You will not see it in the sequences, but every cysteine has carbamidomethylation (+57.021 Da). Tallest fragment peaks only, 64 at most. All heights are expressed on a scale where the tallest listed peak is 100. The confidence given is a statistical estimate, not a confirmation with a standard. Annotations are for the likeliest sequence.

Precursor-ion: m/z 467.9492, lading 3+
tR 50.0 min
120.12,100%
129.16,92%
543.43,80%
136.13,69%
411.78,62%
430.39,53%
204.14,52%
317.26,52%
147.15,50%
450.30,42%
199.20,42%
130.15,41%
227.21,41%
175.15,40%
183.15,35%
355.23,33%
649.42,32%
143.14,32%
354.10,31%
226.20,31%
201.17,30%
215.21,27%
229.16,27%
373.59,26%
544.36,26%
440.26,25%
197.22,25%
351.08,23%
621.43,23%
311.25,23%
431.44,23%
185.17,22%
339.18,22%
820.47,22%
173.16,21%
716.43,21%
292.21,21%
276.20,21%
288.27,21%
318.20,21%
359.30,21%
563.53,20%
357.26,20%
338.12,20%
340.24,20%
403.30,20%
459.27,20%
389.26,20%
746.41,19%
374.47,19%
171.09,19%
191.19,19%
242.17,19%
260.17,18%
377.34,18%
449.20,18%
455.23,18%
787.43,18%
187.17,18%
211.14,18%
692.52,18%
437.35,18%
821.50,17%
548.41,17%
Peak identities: y1-H2O (129.16) | imm Y (136.13) | y1 (147.15) | y2 (204.14) | b2 (292.21) | y3 (317.26) | y7 2+ (377.34) | y4 or b7 2+ (430.39) | y5 (543.43) | y5 iso1 (544.36) | b5 (649.42) | b6 (746.41)
Top hit: YKVEEPILLLGK (prob. 0.99)
Precursor error: -1.5 ppm
Share of listed intensity explained: 29%
Backbone bonds with an ion: 7 of 11
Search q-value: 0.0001
Taxon: Exaiptasia diaphana
Stretches of unproven order: Y1-K2, V3-E5

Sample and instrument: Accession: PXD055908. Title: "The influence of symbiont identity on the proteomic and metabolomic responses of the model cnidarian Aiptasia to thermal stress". The material is from Exaiptasia diaphana. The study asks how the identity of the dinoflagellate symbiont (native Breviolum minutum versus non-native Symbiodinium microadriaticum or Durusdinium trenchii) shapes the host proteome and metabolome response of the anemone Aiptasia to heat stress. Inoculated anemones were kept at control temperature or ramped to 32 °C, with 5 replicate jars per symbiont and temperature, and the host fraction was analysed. Experimental condition: material: host tissue fraction (symbionts removed). Protease for the digest: trypsin. Setup: Orbitrap Fusion Lumos, HCD. MS2 resolution: low (0.5 m/z tolerance).